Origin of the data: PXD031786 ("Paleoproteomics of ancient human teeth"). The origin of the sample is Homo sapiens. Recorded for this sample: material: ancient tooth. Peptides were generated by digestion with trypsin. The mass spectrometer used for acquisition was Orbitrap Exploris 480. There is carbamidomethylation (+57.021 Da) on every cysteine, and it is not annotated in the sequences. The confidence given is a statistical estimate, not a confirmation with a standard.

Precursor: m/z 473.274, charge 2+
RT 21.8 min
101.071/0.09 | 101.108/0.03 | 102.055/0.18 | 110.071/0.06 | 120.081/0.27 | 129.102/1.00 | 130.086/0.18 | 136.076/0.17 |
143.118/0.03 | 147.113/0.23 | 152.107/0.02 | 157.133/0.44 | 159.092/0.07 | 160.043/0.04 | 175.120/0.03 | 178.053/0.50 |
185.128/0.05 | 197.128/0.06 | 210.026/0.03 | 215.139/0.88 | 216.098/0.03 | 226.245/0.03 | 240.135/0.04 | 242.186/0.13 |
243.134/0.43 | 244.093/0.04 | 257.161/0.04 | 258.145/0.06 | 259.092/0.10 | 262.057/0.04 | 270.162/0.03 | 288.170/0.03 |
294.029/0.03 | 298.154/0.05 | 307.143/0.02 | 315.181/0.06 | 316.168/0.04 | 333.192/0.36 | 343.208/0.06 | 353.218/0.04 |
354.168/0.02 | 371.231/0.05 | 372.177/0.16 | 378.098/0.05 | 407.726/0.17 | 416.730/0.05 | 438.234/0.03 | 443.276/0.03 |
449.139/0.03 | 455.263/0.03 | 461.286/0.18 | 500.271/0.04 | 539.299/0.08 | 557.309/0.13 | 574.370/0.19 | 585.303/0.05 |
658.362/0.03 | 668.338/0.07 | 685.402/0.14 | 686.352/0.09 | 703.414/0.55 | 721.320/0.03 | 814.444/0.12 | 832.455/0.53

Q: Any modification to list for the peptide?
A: The answer is no.

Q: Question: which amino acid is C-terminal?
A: Lysine (K).

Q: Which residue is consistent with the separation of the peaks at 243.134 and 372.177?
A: A difference of 129.043 is observed; it matches glutamate (E), residue mass 129.043.

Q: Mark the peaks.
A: 147.113 = y1+, 333.192 = y2+, 461.286 = y3+, 574.370 = y4+, 703.414 = y5+, 832.455 = y6+, 416.730 = y6++, 243.134 = b2+, 372.177 = b3+, 129.102 = y1-H2O+, 130.086 = y1-NH3+, 315.181 = y2-H2O+, 316.168 = y2-NH3+, 443.276 = y3-H2O+, 685.402 = y5-H2O+, 343.208 = y5-H2O++, 814.444 = y6-H2O+, 407.726 = y6-H2O++, 354.168 = b3-H2O+, 215.139 = a2+, 242.186 = int(LK), 259.092 = int(EE), 353.218 = int(ELK-H2O), 371.231 = int(ELK), 500.271 = int(EELK), 557.309 = int(ELKW), 101.108 = immonium K, 102.055 = immonium E, 159.092 = immonium W

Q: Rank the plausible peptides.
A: {"LEELKWK": "99%"}